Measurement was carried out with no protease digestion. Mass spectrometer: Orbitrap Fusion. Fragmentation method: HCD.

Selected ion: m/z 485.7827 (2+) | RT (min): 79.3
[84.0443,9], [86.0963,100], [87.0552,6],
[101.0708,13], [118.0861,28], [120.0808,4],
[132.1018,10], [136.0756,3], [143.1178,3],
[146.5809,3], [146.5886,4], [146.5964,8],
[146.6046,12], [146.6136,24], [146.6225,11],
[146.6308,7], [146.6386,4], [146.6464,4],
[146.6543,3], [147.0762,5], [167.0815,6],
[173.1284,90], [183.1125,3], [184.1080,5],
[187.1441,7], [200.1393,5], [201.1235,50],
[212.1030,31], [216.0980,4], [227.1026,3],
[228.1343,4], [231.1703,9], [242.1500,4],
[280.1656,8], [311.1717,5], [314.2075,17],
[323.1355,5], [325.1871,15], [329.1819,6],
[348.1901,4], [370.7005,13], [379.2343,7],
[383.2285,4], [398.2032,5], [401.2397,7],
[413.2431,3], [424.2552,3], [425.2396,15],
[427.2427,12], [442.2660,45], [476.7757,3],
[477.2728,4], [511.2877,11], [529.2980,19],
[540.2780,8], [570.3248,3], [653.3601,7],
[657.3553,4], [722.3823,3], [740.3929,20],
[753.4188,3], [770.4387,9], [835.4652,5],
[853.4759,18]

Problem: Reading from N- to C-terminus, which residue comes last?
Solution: Valine, written V.

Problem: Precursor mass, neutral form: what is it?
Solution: Mass (neutral) 969.551 Da, computed as (m/z − 1.00728) × 2.

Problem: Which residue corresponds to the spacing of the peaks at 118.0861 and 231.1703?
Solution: The gap amounts to 113.0842; the matching residue is leucine or isoleucine (L/I) at residue mass 113.0841.

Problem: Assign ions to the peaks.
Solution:
118.0861  y1
231.1703  y2
442.2660  y4
570.3248  y5
657.3553  y6
770.4387  y7
201.1235  b2
314.2075  b3
401.2397  b4
529.2980  b5
740.3929  b7
853.4759  b8
424.2552  y4-18
425.2396  y4-17
753.4188  y7-17
183.1125  b2-18
383.2285  b4-18
511.2877  b5-18
722.3823  b7-18
835.4652  b8-18
173.1284  a2
476.7757  prec-18^2
477.2728  prec-17^2
184.1080  internal PN-28
200.1393  internal NL-28
212.1030  internal PN
216.0980  internal SQ
228.1343  internal NL
311.1717  internal LSQ-18
325.1871  internal PNL
329.1819  internal LSQ
84.0443  immonium Q-17
86.0963  immonium L/I
87.0552  immonium N
101.0708  immonium Q

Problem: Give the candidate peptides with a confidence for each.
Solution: SLLSQPNLV (confidence 0.99)

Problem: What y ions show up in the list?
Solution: y1, y2, y4, y5, y6 and y7.